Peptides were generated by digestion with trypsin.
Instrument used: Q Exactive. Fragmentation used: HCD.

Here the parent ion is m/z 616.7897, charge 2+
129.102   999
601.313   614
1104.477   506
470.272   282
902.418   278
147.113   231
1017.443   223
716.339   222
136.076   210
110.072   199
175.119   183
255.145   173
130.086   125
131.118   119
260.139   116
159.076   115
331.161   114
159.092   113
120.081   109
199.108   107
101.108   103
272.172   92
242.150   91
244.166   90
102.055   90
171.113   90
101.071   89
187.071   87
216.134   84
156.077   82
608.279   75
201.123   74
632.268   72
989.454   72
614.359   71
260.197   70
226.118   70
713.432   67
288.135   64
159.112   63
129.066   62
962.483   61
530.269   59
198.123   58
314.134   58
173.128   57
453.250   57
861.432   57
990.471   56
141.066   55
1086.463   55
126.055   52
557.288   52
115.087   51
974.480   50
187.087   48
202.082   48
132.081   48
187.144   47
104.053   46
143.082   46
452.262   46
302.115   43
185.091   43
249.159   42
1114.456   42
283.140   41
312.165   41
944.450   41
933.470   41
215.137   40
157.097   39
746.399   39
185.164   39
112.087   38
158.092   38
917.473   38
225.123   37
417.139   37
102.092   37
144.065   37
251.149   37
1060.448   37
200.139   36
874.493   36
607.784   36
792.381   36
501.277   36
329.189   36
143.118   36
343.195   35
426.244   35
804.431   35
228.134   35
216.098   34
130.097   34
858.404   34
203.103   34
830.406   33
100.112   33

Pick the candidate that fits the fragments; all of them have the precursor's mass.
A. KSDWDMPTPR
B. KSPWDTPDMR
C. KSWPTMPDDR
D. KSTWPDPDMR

Pick A, KSDWDMPTPR. b and y ions matched to peaks: 11 for A, 4 for B, 4 for C and 4 for D.

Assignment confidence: 0.99
Labelled peaks: 175.119 is y1; 272.172 is y2; 470.272 is y4; 601.313 is y5; 716.339 is y6; 902.418 is y7; 1017.443 is y8; 1104.477 is y9; 216.134 is b2; 331.161 is b3; 632.268 is b5; 158.092 is y1-NH3; 255.145 is y2-NH3; 452.262 is y4-H2O; 453.250 is y4-NH3; 1086.463 is y9-H2O; 198.123 is b2-H2O; 199.108 is b2-NH3; 314.134 is b3-NH3; 101.108 is a1; 607.784 is prec-H2O^2; 608.279 is prec-NH3^2; 417.139 is int DWD; 104.053 is Imm-M; 112.087 is Imm-R-NH3; 159.092 is Imm-W